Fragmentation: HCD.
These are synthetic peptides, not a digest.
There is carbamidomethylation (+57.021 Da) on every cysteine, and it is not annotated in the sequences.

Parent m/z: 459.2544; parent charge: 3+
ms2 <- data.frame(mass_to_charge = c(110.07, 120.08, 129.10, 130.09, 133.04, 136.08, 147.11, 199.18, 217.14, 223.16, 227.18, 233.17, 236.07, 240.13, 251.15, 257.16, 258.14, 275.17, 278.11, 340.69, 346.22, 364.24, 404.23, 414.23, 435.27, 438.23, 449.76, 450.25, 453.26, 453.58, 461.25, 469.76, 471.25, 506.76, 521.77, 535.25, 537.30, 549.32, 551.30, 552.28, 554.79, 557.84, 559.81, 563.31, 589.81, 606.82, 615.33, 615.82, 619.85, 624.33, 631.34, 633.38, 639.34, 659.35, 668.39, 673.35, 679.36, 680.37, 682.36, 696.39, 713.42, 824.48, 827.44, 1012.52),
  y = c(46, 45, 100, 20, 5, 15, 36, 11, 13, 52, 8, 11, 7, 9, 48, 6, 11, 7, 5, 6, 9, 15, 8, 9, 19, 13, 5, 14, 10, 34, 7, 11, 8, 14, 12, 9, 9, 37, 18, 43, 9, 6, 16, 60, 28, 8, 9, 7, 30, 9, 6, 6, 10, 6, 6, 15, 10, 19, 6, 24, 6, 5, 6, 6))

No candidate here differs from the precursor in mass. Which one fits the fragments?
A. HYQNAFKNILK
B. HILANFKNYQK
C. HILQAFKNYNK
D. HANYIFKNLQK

Answer: B

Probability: 0.99
Interpreted peaks: 147.11 y1 | 275.17 y2 | 438.23 y3 | 552.28 y4 | 680.37 y5 | 340.69 y5(2+) | 827.44 y6 | 414.23 y6(2+) | 471.25 y7(2+) | 1012.52 y8 | 506.76 y8(2+) | 563.31 y9(2+) | 619.85 y10(2+) | 251.15 b2 | 364.24 b3 | 435.27 b4 | 549.32 b5 | 696.39 b6 | 824.48 b7 | 469.76 b8(2+) | 551.30 b9(2+) | 615.33 b10(2+) | 129.10 y1-H2O | 130.09 y1-NH3 | 257.16 y2-H2O | 258.14 y2-NH3 | 535.25 y4-NH3 | 554.79 y9-NH3(2+) | 346.22 b3-H2O | 679.36 b6-NH3 | 404.23 b7-NH3(2+) | 461.25 b8-NH3(2+) | 606.82 b10-NH3(2+) | 223.16 a2 | 668.39 a6 | 453.58 p-NH3(3+) | 199.18 int. IL-CO | 227.18 int. IL | 278.11 int. NY | 110.07 imm. H | 120.08 imm. F | 136.08 imm. Y